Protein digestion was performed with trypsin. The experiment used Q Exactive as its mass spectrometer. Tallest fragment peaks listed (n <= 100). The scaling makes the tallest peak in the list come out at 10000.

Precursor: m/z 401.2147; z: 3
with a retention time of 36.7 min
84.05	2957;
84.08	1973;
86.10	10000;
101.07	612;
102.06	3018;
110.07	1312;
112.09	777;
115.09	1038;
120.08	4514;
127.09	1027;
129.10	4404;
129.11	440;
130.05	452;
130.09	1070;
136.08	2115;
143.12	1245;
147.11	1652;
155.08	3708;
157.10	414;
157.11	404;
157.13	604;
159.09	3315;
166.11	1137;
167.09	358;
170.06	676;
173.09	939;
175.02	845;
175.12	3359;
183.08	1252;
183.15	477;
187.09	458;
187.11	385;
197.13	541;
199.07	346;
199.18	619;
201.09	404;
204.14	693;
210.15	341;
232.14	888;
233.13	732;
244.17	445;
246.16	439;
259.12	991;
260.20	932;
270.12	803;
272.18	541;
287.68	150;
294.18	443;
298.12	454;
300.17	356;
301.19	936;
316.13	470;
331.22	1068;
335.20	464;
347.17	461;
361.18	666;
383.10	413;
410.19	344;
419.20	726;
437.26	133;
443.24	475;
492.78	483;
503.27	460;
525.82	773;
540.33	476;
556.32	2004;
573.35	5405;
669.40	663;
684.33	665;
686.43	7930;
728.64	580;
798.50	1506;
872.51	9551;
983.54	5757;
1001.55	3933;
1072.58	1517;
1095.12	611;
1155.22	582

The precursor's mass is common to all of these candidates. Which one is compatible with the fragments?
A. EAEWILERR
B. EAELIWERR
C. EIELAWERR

Answer: A, EAEWILERR.

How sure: very high
Fragment annotation:
- y1 +R, 175.12
- y2 +R, 331.22
- y2 2+, 166.11
- y4 +LE, 573.35
- y5 +I, 686.43
- y6 +W, 872.51
- y7 +E, 1001.55
- y8 +A, 1072.58
- b2 +EA, 201.09
- y1-H2O, 157.11
- y3-NH3, 443.24
- y4-NH3, 556.32
- y5-NH3, 669.40
- y5-NH3 2+, 335.20
- y7-H2O, 983.54
- b2-H2O, 183.08
- a1, 102.06
- a2, 173.09
- int. EW-H2O, 298.12
- int. EW, 316.13
- Imm-E-H2O, 84.05
- Imm-L/I, 86.10
- Imm-R-NH3, 112.09
- Imm-W, 159.09